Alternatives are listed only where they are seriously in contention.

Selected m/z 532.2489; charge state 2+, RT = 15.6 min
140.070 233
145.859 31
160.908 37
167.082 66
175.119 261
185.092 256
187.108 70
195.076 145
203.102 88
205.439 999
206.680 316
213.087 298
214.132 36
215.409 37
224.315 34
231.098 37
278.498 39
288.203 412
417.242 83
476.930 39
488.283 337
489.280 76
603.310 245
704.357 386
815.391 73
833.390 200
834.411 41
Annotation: 288.203: y2 | 704.357: y6 | 488.283: y4 | 213.087: b2-H2O | 175.119: y1 | 603.310: y5 | 203.102: a2 | 417.242: y3 | 815.391: y7-H2O | 231.098: b2
Potential peptides:
* ETETDAEIR (confidence 0.99)
Mods: none; Molecular formula: C42H70N12O20; Error: +0.3 ppm; Intensity explained: 46%; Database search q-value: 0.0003; Protein match: Thermosome subunit (PFDSM3638_09940, A0A5C0XS07); Location: 250-258; Taxon: Pyrococcus furiosus

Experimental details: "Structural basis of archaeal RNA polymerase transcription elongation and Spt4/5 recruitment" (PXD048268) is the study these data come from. In terms of species, the sample is from Pyrococcus furiosus. The sample: strain: HisOnly; material: His-tag affinity eluate from cell lysate; genotype: plasmid expressing 6xHis-tag only; treatment: pulldown bait: His-tag only (control); time: 12 hours growth; medium: half-strength SME with yeast extract, peptone, pyruvate; setting: 95 °C, anaerobic. Digestion of the proteins employed trypsin. Mass spectrometer used: Q Exactive HF.